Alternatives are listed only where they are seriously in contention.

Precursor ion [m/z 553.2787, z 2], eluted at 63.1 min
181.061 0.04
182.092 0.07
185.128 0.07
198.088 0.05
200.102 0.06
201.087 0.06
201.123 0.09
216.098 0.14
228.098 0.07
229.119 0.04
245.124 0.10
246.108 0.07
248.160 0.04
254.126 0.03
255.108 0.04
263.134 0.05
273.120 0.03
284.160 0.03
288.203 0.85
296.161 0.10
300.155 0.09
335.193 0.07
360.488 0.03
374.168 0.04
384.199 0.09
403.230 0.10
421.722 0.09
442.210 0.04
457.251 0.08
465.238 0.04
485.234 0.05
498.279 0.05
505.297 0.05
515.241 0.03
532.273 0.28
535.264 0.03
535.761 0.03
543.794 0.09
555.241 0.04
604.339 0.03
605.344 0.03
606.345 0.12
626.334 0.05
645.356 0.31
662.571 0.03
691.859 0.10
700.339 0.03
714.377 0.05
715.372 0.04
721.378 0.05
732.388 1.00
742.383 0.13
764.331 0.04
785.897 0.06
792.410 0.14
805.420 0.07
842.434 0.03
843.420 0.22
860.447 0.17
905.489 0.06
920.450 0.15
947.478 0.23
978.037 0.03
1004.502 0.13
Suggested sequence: TGSQSLEDLR
Estimated probability: 99%
Modifications: none | Cleavages seen: 8 of 9 | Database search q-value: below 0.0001 | Measured neutral mass: 1104.543 Da | Order not fixed by the main ion series: L9-R10
Identified fragments:
mz,ion
732.39,y6
288.20,y2
645.36,y5
532.27,y4
947.48,y8
843.42,y7-17
860.45,y7
216.10,int SQ
1004.50,y9
403.23,y3
201.12,int SL
421.72,y7-18^2
246.11,b3
228.10,b3-18
198.09,int SQ-18
714.38,y6-18
465.24,y8-18^2
229.12,int DL
374.17,b4
255.11,int GSQ-18
273.12,int GSQ
515.24,y4-17
842.43,y7-18
Probably mixed in: QALADTGLSTK (2+), giving b2 200.10, y2 248.16, y3 335.19, y5 505.30, y6 606.35, y8 792.41, y9 905.49

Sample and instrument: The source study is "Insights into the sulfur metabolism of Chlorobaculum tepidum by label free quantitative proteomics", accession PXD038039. Sample: Chlorobaculum tepidum TLS. Recorded for this sample: material: whole cell lysate; time: 20 hours post incubation. Digest: trypsin. Fragmentation by HCD.